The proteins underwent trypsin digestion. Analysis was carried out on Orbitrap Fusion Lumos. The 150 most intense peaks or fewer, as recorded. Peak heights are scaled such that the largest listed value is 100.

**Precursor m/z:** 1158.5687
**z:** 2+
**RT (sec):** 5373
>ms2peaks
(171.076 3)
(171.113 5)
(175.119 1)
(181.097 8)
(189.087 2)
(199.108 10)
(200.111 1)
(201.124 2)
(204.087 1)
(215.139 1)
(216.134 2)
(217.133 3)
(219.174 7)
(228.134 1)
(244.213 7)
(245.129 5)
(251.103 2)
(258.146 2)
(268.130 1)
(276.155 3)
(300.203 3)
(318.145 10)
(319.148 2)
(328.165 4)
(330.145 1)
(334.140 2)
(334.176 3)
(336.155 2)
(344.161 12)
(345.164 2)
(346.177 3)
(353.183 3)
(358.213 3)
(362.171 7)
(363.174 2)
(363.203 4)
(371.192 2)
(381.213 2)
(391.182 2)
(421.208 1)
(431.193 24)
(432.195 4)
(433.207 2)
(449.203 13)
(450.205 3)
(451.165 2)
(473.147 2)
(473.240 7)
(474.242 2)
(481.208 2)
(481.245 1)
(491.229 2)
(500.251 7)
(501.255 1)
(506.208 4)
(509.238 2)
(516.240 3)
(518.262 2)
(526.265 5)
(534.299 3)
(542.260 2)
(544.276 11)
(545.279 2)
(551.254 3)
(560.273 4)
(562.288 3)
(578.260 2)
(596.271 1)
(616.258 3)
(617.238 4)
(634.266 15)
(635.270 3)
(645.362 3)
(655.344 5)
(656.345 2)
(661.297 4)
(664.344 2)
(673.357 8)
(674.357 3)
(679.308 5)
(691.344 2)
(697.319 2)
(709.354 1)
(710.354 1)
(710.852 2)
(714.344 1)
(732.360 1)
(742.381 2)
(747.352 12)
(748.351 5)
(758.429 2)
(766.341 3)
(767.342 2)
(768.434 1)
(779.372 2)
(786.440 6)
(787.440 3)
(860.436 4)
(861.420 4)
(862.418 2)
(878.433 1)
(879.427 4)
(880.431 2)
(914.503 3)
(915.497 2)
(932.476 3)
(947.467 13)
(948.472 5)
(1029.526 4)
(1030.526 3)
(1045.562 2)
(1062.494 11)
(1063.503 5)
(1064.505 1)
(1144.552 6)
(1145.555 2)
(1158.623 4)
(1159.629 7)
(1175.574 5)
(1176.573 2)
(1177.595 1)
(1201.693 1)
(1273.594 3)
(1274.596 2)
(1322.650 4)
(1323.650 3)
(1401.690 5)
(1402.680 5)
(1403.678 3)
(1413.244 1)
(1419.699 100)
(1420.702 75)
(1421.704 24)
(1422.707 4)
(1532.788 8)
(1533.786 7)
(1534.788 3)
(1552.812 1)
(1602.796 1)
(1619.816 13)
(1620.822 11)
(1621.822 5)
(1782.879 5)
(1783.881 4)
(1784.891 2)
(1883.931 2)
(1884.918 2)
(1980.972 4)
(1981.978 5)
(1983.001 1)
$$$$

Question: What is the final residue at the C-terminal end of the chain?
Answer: Residue: lysine (K).

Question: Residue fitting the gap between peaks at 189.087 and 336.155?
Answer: The gap is 147.068, which matches phenylalanine (F), residue mass 147.068.

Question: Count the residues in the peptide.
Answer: 20 residues in total.

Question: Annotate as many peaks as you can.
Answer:
| m/z | ion |
|---|---|
| 171.076 | b_2-H2O |
| 171.113 | internal-PT-CO |
| 181.097 | internal-PT-H2O |
| 189.087 | b_2 |
| 199.108 | internal-PT |
| 200.111 | internal-PT iso1 |
| 201.124 | internal-SI |
| 217.133 | internal-FP-CO |
| 245.129 | internal-FP |
| 251.103 | internal-YS |
| 258.146 | y_2-H2O |
| 276.155 | y_2 |
| 318.145 | b_3-H2O |
| 319.148 | b_3-H2O iso1 |
| 328.165 | internal-TFP-H2O |
| 336.155 | b_3 |
| 344.161 | internal-PTY-H2O |
| 345.164 | internal-PTY-H2O iso1 |
| 346.177 | internal-TFP |
| 358.213 | internal-IPF |
| 362.171 | internal-PTY |
| 363.174 | internal-PTY iso1 |
| 391.182 | y_3 |
| 433.207 | b_4 |
| 449.203 | internal-PTYS |
| 450.205 | internal-PTYS iso1 |
| 473.240 | internal-PFID |
| 474.242 | internal-PFID iso1 |
| 506.208 | y_4 |
| 509.238 | internal-FPTY |
| 516.240 | b_5-H2O |
| 560.273 | internal-PFIDS |
| 562.288 | internal-PTYSI |
| 616.258 | y_5-H2O |
| 617.238 | y_5-NH3 |
| 634.266 | y_5 |
| 635.270 | y_5 iso1 |
| 673.357 | internal-PFIDSL |
| 674.357 | internal-PFIDSL iso1 |
| 679.308 | b_6-H2O |
| 697.319 | b_6 |
| 747.352 | y_6 |
| 748.351 | y_6 iso1 |
| 766.341 | b_7-H2O |
| 767.342 | b_7-H2O iso1 |
| 860.436 | y_7 |
| 879.427 | b_8-H2O |
| 880.431 | b_8-H2O iso1 |
| 947.467 | y_8 |
| 948.472 | y_8 iso1 |
| 1062.494 | y_9 |
| 1063.503 | y_9 iso1 |
| 1064.505 | y_9 iso2 |
| 1175.574 | y_10 |
| 1176.573 | y_10 iso1 |
| 1322.650 | y_11 |
| 1323.650 | y_11 iso1 |
| 1401.690 | y_12-H2O |
| 1402.680 | y_12-NH3 |
| 1403.678 | y_12-NH3 iso1 |
| 1419.699 | y_12 |
| 1420.702 | y_12 iso1 |
| 1421.704 | y_12 iso2 |
| 1422.707 | y_12 iso3 |
| 1532.788 | y_13 |
| 1533.786 | y_13 iso1 |
| 1534.788 | y_13 iso2 |
| 1602.796 | y_14-NH3 |
| 1619.816 | y_14 |
| 1620.822 | y_14 iso1 |
| 1621.822 | y_14 iso2 |
| 1782.879 | y_15 |
| 1783.881 | y_15 iso1 |
| 1784.891 | y_15 iso2 |
| 1883.931 | y_16 |
| 1980.972 | y_17 |
| 1981.978 | y_17 iso1 |

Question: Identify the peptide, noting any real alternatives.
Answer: STFPTYSIPFIDSLIQDDEK (prob. 99%)

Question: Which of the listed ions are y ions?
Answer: y2, y3, y4, y5, y6, y7, y8, y9, y10, y11, y12, y13, y14, y15, y16 and y17.

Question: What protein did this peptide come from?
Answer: Beta-1,4-mannosyltransferase (EHI_028950, C4M4V9), residues 216 to 235.

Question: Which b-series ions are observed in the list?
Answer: b2, b3, b4 and b6.